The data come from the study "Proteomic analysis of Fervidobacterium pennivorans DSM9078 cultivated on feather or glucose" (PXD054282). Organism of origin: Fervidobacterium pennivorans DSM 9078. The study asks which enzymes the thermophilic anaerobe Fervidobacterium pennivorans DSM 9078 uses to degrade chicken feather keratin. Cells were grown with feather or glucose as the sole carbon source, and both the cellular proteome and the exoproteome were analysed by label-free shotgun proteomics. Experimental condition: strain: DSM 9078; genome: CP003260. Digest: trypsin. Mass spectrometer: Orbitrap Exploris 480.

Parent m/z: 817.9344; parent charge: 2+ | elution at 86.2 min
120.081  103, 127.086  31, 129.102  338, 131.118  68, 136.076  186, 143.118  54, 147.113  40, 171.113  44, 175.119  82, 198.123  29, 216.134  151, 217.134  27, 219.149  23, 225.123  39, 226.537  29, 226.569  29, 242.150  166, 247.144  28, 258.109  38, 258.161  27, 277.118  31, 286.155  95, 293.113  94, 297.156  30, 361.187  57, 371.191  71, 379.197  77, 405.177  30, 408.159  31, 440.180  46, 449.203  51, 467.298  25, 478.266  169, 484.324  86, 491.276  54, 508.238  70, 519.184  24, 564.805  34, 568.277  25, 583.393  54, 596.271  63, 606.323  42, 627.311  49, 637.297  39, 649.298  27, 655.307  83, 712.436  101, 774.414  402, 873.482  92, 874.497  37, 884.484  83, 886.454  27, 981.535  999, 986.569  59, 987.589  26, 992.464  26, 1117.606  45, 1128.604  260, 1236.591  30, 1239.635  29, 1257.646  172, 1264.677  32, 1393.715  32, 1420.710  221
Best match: IQEFMLVPAGAPSFK [99%]
Elemental formula: C77H119N17O20S | Explained intensity: 32% | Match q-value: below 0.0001 | Protein: Enolase (eno, H9UEN1) | Location: 163-177 | Organism: Fervidobacterium pennivorans | Precursor neutral mass: 1633.854 Da
Assigned peaks: y1 at 147.113; y4 at 478.266; y6 at 606.323; y8 at 774.414; y9 at 873.482; y10 at 986.569; y11 at 1117.606; y12 at 1264.677; y13 at 1393.715; b2 at 242.150; b3 at 371.191; b5 at 649.298; y1-H2O at 129.102; y8-NH3^2+ at 379.197; b2-NH3 at 225.123; int(PAGA) at 297.156; int(QEF) at 405.177; int(EFM) at 408.159; Imm-F at 120.081